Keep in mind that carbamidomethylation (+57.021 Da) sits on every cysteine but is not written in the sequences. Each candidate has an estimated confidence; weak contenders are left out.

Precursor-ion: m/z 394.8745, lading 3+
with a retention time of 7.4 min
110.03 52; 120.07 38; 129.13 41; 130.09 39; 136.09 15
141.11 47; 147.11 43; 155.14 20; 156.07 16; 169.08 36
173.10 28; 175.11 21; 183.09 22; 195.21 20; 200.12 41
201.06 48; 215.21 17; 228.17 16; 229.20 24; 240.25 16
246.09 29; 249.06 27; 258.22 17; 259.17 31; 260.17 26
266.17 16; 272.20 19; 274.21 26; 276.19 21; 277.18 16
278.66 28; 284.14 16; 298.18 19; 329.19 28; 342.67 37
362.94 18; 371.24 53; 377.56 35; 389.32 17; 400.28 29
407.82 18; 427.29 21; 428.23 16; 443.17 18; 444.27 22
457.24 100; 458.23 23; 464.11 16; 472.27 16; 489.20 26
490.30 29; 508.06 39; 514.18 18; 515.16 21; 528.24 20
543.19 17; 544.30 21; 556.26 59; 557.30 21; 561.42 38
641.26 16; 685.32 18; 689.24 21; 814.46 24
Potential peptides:
- APAEEEVGPRK, 0.99
Modifications: none
Calculated mass: 1181.6041 Da
Error: -2.0 ppm
Cleavages seen: 9 of 10
From protein: Calmodulin-regulated spectrin-associated protein 3 (CAMSAP3, Q9P1Y5)
Location: 964-974
Protein's organism: Homo sapiens
Observed mass: 1181.602 Da
Order not shown by the fragments: P9-R10
Peak identities:
| m/z | ion |
|---|---|
| 129.13 | y1-H2O |
| 141.11 | a2 |
| 147.11 | y1 |
| 169.08 | b2 |
| 229.20 | y4(2+) or y6(3+) |
| 278.66 | y5(2+) |
| 371.24 | y10(3+) |
| 400.28 | y3 |
| 407.82 | y7(2+) |
| 457.24 | y4 |
| 458.23 | y4 iso1 |
| 472.27 | y8(2+) |
| 508.06 | y9(2+) |
| 556.26 | y10(2+) or y5 |
| 685.32 | y6 |
| 814.46 | y7 |

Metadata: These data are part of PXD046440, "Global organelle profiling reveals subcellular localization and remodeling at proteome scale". Organisms in this study: Homo sapiens and Human coronavirus OC43. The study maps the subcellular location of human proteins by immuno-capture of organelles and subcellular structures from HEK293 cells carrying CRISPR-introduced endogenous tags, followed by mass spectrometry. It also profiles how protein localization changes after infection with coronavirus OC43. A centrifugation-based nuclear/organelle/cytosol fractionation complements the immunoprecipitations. Conditions of this sample: strain: HEK293; material: cells. Peptides were generated by digestion with trypsin. Mass spectrometer Orbitrap Fusion Lumos, fragmentation HCD. Fragment m/z values are accurate only to about 0.5.